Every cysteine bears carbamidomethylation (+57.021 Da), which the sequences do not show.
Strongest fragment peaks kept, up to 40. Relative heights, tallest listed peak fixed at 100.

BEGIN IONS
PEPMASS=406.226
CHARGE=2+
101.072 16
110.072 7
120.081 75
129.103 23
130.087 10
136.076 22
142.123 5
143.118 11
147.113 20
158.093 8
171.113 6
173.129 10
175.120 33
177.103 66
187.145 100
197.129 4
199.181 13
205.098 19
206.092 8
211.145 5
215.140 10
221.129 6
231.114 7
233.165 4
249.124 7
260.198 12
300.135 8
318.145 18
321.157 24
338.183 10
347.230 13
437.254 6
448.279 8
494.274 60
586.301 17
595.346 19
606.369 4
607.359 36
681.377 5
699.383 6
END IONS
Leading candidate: GFLGVYR
ID confidence: firm, 99%
Bonds covered: 5 of 6; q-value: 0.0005; Source protein: Actin cytoskeleton-regulatory complex protein SLA1 (NCU02978, V5IRG8); Position in protein: 2-8; Neutral mass: 810.437 Da; Residues the ladder does not order: G1-F2
Peak identities: y1 175.120 | y2 338.183 | y3 437.254 | y4 494.274 | y5 607.359 | b2 205.098 | y1-NH3 158.093 | y2-NH3 321.157 | a2 177.103 | internal LG-CO 143.118 | internal LG 171.113 | imm(F) 120.081 | imm(Y) 136.076

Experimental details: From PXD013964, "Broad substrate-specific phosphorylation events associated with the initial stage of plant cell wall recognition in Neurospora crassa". The sample is from Neurospora crassa. Sample conditions: strain: FGSC 2489; genotype: wild type; medium: Vogel's salts, pre-grown on 2% sucrose; treatment: D-xylose; dose: 2 mM; time: 2 minute. The digest was prepared with trypsin. Acquisition was done on Q Exactive.